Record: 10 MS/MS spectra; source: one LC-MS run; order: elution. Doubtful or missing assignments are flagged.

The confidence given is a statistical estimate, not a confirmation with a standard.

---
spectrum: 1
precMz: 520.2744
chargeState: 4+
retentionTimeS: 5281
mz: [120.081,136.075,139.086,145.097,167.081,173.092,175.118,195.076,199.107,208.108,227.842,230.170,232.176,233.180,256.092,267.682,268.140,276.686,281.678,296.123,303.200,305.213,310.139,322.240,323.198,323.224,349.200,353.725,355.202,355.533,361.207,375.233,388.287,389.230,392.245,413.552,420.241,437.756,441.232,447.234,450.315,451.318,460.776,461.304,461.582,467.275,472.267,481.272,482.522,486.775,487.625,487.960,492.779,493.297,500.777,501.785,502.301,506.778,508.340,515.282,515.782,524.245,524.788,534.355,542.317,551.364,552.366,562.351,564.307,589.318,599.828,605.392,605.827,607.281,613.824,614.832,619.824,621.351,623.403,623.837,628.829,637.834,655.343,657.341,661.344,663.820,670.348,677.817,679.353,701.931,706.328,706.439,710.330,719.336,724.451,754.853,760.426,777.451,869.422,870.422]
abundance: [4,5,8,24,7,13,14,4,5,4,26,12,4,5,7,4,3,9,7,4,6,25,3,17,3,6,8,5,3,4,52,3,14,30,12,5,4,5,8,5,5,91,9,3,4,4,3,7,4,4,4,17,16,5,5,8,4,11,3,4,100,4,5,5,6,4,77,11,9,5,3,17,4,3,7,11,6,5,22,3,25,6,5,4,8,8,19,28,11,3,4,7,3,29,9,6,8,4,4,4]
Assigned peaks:
145.097: int TA-28
173.092: int TA
267.682: y2-18^2
276.686: y2^2
303.200: y3-18^2
305.213: tag ion
353.725: y4-18^2
389.230: b4^2
392.245: b1
437.756: b5^2
451.318: y1
472.267: b6-18^2
481.272: b6^2
493.297: b2
534.355: y2-18
552.366: y2
564.307: b8-98^2
605.392: y3-18
621.351: b3
623.403: y3
628.829: b9-98^2
677.817: b9^2
679.353: b10-98^2
706.439: y4-18
719.336: b10-18^2
724.451: y4
754.853: b11-18^2
760.426: b4-17
777.451: b4
Possible sequences:
  (tmtpro)-STQRPSS(ph)PETATK(tmtpro) (probable)
  (tmtpro)-STQRPS(ph)SPETATK(tmtpro) (unlikely)
Localization is not certain.
Mods: a TMTpro tag on the N-terminus, phosphorylation on S7 and a TMTpro tag on K13
Monoisotopic mass: 2077.0702 Da
Bond coverage: 10 of 12

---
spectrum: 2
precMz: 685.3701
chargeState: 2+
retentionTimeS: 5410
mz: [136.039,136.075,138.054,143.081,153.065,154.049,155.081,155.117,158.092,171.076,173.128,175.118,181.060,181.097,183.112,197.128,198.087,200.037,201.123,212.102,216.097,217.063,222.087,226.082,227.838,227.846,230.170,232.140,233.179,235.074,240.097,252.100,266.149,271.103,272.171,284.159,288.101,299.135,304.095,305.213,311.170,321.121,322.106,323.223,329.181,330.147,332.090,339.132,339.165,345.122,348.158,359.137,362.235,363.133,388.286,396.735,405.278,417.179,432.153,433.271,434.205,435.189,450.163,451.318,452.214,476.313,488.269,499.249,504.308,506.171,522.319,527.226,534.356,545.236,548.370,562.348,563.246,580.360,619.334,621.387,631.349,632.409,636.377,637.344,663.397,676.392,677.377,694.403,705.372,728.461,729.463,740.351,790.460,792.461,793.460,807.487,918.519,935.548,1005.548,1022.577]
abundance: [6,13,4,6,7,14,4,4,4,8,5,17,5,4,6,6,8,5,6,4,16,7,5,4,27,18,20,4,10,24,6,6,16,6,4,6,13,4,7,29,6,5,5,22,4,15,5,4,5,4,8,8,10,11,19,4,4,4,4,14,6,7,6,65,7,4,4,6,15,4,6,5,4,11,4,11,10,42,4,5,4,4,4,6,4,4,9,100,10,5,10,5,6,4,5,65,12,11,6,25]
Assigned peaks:
173.128: a2
183.112: b2-18
198.087: int SQ-18
201.123: b2
216.097: int SQ
217.063: int SM(ox)-18
235.074: int SM(ox)
284.159: b3-64
304.095: int SM(ox)S-18
305.213: tag ion
311.170: int SQL-18
322.106: int SM(ox)S
329.181: int SQL
330.147: b3-18
345.122: int M(ox)SQ-18
348.158: b3
363.133: int M(ox)SQ
417.179: b4-18
435.189: b4
450.163: int SM(ox)SQ
451.318: y1
499.249: b5-64
545.236: b5-18
562.348: y2-18
563.246: b5
580.360: y2
676.392: y3-18
677.377: y3-17
694.403: y3
790.460: y4-17
807.487: y4
918.519: y5-17
935.548: y5
1005.548: y6-17
1022.577: y6
Possible sequences:
  LSM(ox)SQLNEK(tmtpro) (confident)
Mods: oxidation on M3 and a TMTpro tag on K9
Monoisotopic mass: 1368.7244 Da
Bond coverage: 7 of 8

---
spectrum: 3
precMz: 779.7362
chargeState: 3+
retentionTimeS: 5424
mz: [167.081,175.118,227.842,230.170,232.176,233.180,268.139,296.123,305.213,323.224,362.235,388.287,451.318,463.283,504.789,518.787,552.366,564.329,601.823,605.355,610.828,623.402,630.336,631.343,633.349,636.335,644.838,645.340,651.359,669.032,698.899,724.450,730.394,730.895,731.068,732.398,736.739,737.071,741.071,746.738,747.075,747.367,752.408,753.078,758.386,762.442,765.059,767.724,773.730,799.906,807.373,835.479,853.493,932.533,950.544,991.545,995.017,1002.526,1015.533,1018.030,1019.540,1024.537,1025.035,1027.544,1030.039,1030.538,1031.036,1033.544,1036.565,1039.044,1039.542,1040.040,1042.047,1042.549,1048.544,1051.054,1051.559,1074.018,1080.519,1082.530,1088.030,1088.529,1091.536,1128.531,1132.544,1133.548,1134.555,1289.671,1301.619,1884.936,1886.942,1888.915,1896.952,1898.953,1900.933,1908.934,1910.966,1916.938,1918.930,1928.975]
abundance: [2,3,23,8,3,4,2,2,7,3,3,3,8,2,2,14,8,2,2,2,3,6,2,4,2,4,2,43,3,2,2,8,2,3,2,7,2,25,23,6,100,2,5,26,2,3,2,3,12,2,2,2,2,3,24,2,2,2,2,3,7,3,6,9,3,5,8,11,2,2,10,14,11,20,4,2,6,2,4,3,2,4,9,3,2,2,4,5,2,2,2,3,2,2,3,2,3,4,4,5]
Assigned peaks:
305.213: tag ion
362.235: b1
451.318: y1
463.283: b2
518.787: b7^2
552.366: y2
564.329: b3
601.823: b9-18^2
610.828: b9^2
623.402: y3
633.349: b4-18
645.340: b10-98^2
651.359: b4
724.450: y4
747.075: p-98^3
752.408: b5
758.386: b12-98^2
773.730: p-18^3
807.373: b12^2
835.479: y5-18
853.493: y5
932.533: y6-18
950.544: y6
1019.540: b7-17
1036.565: b7
1289.671: b10-98
1301.619: y9
Possible sequences:
  (tmtpro)-GTTSTQRPSS(ph)PETATK(tmtpro) (probable)
  (tmtpro)-GTTSTQRPS(ph)SPETATK(tmtpro) (unlikely)
Localization is not certain.
Mods: a TMTpro tag on the N-terminus, phosphorylation on S10 and a TMTpro tag on K16
Monoisotopic mass: 2336.1870 Da
Bond coverage: 13 of 15

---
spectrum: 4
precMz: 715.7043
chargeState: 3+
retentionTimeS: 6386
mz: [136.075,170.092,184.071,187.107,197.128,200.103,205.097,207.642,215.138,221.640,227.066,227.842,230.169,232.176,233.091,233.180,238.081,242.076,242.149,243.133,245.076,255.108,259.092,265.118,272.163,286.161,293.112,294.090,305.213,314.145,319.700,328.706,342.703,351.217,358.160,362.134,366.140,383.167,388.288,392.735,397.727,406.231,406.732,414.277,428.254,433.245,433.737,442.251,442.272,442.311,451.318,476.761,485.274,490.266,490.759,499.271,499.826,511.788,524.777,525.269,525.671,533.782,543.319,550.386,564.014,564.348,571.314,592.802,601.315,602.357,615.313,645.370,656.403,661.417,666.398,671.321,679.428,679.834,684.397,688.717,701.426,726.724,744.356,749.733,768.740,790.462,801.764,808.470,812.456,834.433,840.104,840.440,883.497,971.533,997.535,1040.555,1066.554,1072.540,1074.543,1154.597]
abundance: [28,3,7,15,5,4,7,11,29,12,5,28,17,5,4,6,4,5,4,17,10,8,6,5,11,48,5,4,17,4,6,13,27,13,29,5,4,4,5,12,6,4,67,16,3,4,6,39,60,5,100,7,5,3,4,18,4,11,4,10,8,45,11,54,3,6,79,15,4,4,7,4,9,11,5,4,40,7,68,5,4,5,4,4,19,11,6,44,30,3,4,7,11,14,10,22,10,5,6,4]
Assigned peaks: -
Possible sequences: unassigned

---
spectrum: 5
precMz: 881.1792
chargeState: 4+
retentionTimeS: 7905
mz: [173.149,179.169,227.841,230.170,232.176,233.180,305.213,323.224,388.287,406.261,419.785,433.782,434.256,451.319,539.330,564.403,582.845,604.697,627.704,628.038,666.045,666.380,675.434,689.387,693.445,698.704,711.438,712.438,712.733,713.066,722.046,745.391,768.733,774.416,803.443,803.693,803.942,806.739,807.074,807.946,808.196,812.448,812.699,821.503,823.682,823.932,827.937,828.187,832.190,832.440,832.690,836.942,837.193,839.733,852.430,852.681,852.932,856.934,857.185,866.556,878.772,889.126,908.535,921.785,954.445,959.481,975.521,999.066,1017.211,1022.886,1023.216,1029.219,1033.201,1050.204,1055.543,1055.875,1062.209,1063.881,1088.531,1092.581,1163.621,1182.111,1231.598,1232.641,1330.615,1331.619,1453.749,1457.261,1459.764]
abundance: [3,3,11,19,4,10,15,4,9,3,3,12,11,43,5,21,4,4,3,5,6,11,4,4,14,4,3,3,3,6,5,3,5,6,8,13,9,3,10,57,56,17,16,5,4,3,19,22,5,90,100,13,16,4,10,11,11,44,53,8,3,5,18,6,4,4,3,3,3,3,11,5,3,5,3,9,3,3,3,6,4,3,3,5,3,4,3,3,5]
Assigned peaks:
305.213: tag ion
406.261: a1
433.782: b2^2
434.256: b1
451.319: y1
539.330: b4^2
564.403: y2
582.845: b5^2
604.697: b9^3
675.434: y3-18
693.445: y3
698.704: b11^3
821.503: y4
866.556: b2
908.535: y5
1092.581: y7-98
1163.621: y8-98
1330.615: y9-98
1331.619: y9-98 13C
Possible sequences:
  (tmtpro)-EK(tmtpro)PNSGGTK(tmtpro)S(ph)DS(ph)AS(ph)DSQEIK(tmtpro) (possible)
  (tmtpro)-EK(tmtpro)PNSGGT(ph)K(tmtpro)SDS(ph)AS(ph)DSQEIK(tmtpro) (unlikely)
  (tmtpro)-EK(tmtpro)PNS(ph)GGTK(tmtpro)SDS(ph)AS(ph)DSQEIK(tmtpro) (unlikely)
  (tmtpro)-EK(tmtpro)PNSGGT(ph)K(tmtpro)S(ph)DSAS(ph)DSQEIK(tmtpro) (unlikely)
Localization is not certain.

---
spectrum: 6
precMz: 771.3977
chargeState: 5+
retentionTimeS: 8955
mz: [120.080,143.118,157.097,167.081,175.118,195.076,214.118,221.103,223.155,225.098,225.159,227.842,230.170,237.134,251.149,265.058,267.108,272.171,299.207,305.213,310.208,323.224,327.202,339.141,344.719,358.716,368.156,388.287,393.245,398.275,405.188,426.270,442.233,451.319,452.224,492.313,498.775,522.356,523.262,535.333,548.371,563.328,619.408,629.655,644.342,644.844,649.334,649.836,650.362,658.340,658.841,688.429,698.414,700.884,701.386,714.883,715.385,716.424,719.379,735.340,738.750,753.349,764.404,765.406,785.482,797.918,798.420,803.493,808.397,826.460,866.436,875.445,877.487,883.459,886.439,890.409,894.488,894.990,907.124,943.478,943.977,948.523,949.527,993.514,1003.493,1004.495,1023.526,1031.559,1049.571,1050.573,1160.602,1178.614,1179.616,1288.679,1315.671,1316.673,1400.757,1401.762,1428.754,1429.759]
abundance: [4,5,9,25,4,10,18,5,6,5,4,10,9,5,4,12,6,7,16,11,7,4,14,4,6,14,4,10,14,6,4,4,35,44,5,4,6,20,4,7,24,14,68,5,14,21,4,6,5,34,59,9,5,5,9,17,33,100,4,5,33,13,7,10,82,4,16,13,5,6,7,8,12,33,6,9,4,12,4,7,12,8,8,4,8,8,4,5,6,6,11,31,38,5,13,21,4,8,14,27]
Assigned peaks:
120.080: imm. F
175.118: y1
949.527: b14^2
1049.571: b16^2
1160.602: y11-18
1178.614: y11
1179.616: y11 13C
1400.757: b10
Possible sequences:
  (tmtpro)-TYEGSFNALLRELVAEFTLTDN(deam)SANTTTSLLR (unlikely)
  (tmtpro)-TYEGSFNALLRELVAEFTLTDNSAN(deam)TTTSLLR (unlikely)

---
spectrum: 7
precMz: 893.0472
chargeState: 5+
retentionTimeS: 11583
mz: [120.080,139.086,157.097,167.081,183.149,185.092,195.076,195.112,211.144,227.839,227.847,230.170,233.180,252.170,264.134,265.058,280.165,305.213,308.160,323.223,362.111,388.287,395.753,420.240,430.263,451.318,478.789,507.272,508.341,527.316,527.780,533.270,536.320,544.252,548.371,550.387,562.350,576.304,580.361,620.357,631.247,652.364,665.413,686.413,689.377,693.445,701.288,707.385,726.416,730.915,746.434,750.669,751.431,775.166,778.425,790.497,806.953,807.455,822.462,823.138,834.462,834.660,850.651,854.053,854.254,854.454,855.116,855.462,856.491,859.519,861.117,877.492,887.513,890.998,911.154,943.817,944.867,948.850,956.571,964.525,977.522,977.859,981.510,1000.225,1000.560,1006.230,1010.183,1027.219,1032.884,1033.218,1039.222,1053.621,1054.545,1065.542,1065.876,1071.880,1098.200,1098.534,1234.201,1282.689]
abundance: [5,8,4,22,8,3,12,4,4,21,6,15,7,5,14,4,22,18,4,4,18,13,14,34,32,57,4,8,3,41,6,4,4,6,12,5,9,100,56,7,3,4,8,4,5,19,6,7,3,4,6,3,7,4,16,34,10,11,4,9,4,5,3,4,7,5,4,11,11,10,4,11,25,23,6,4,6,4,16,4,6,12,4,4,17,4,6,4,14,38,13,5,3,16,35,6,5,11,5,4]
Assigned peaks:
157.097: int PS-28
167.081: int PS-18
183.149: int PL-28
185.092: int PS
195.112: int PP
211.144: int PL
265.058: int S(ph)P
305.213: tag ion
362.111: int PPS(ph)
395.753: y4^2
420.240: b1
430.263: y5-98^2
451.318: y1
478.789: y6-98^2
507.272: b2
527.316: y7-98^2
527.780: y6^2
562.350: y2-18
576.304: y7^2
580.361: y2
620.357: b3
689.377: b4-18
693.445: y3
701.288: int PPS(ph)PLE
707.385: b4
778.425: b5
790.497: y4
806.953: b10^2
807.455: b10^2 13C
856.491: b11^2
859.519: y5-98
877.492: b6
890.998: b12-98^2
956.571: y6-98
964.525: b7
1053.621: y7-98
1054.545: y6
1282.689: b16-98^2
Possible sequences:
  (tmtpro)-DSISAVSSEK(tmtpro)VS(ph)PSK(tmtpro)S(ph)PSLS(ph)PSPPS(ph)PLEK(tmtpro) (possible)
  (tmtpro)-DSISAVSSEK(tmtpro)VS(ph)PSK(tmtpro)S(ph)PSLSPS(ph)PPS(ph)PLEK(tmtpro) (unlikely)
  (tmtpro)-DSISAVSSEK(tmtpro)VS(ph)PS(ph)K(tmtpro)SPSLS(ph)PSPPS(ph)PLEK(tmtpro) (unlikely)
  (tmtpro)-DSISAVSSEK(tmtpro)VS(ph)PS(ph)K(tmtpro)SPSLSPS(ph)PPS(ph)PLEK(tmtpro) (unlikely)
Localization is not certain.

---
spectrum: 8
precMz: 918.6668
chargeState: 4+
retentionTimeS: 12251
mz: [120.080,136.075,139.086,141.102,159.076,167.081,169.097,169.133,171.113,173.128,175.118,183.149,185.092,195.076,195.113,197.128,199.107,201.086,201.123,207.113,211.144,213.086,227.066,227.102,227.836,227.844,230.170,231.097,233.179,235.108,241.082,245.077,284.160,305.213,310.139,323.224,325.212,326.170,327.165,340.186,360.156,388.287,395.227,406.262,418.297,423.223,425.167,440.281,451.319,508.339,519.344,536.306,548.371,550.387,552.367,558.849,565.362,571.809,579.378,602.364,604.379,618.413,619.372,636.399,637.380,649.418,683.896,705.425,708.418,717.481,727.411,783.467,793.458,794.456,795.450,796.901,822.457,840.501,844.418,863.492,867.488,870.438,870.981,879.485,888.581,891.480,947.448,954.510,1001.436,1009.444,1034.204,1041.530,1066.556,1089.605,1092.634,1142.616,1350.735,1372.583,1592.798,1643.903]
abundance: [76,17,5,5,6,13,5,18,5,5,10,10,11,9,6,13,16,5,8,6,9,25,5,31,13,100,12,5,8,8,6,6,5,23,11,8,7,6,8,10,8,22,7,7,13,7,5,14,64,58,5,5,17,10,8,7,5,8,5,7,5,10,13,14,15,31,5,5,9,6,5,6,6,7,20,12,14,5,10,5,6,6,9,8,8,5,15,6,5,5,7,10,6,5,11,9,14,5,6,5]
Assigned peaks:
120.080: imm. F
305.213: tag ion
418.297: b1
451.319: y1
508.339: y2
604.379: b2
619.372: y3-18
637.380: y3
705.425: b3
708.418: y4
795.450: y5
863.492: b5
Possible sequences:
  (tmtpro)-LWTSAS(ph)DQQM(ox)TEFSNPS(ph)PSTSISAEGK(tmtpro) picked at isotope +1 (unlikely)
  (tmtpro)-LWTSASDQQM(ox)TEFS(ph)NPS(ph)PSTSISAEGK(tmtpro) picked at isotope +1 (unlikely)
  (tmtpro)-LWTSASDQQM(ox)TEFSNPS(ph)PS(ph)TSISAEGK(tmtpro) picked at isotope +1 (unlikely)
  (tmtpro)-LWTSASDQQM(ox)TEFSNPS(ph)PSTS(ph)ISAEGK(tmtpro) picked at isotope +1 (unlikely)
Localization is not certain.

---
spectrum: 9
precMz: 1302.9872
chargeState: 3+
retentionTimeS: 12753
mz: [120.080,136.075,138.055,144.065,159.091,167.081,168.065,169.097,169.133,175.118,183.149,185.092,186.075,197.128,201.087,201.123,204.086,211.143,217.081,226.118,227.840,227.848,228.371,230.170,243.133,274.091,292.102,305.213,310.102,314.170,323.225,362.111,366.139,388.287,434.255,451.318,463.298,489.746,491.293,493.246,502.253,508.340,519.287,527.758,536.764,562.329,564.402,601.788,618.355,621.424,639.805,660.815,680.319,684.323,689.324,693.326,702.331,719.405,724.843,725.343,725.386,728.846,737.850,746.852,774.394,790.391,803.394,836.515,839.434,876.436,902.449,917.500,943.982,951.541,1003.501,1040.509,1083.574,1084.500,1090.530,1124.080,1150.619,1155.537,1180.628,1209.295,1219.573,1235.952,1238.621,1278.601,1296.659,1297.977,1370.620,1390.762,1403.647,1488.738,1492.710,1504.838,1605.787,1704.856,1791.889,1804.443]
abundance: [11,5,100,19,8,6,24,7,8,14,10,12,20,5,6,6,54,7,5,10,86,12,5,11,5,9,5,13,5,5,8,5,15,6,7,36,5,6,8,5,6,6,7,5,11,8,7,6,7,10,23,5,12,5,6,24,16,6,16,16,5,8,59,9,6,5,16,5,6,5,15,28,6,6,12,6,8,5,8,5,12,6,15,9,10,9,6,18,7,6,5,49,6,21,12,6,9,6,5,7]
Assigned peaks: -
Possible sequences: unassigned

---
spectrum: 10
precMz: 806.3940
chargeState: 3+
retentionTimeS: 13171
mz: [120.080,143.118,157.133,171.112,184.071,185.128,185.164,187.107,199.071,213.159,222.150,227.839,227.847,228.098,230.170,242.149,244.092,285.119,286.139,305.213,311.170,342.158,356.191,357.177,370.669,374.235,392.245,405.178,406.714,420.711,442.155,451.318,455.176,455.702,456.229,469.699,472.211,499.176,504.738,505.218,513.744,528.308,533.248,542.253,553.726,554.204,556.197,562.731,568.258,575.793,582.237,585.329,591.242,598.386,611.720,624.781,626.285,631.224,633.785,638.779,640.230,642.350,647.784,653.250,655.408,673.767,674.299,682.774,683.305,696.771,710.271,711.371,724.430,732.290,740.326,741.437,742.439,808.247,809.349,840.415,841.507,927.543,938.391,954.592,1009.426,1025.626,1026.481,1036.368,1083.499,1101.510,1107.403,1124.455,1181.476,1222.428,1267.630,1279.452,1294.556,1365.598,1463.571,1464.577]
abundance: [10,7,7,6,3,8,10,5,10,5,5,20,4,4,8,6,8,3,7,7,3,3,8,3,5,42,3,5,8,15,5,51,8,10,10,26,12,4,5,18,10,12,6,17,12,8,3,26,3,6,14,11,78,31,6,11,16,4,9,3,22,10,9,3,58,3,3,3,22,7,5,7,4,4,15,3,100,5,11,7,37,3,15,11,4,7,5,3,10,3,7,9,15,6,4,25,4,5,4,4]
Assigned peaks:
120.080: imm. F
143.118: int GL-28
157.133: int LA-28
171.112: int GL
185.128: int LA
185.164: int LV-28
187.107: int VS
213.159: int LV
242.149: int GLA
244.092: int AN(deam)G
286.139: int N(deam)GL
305.213: tag ion
357.177: int AN(deam)GL
451.318: y1
472.211: b1
528.308: b3-98
585.329: b4-98
598.386: y2
626.285: b3
642.350: b5-98
655.408: y3
683.305: b4
724.430: y4-18
740.326: b5
742.439: y4
809.349: b6-98
841.507: y5
938.391: b7-98
954.592: y6
1009.426: b8-98
1025.626: y7
1036.368: b7
1107.403: b8
1124.455: b9-98
1181.476: b10-98
1222.428: b9
1279.452: b10
1294.556: b11-98
1365.598: b12-98
1463.571: b12
1464.577: b12 13C
Possible sequences:
  (tmtpro)-S(ph)PGGGS(ph)EAN(deam)GLALVSGFK(tmtpro) (probable)
Mods: a TMTpro tag on the N-terminus, phosphorylation on S1, phosphorylation on S6, deamidation on N9 and a TMTpro tag on K18
Monoisotopic mass: 2416.1574 Da
Bond coverage: 15 of 17

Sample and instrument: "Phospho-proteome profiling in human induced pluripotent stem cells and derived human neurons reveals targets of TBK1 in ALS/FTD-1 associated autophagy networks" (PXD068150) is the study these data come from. This sample is of Homo sapiens origin. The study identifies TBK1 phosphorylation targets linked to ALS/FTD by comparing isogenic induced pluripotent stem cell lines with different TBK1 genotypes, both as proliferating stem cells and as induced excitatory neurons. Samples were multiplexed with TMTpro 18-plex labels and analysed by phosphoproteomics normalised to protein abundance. Experimental condition: method: TMTpro 18-plex, Orbitrap HCD MS2. Digestion protease: trypsin. Ion dissociation was performed by HCD.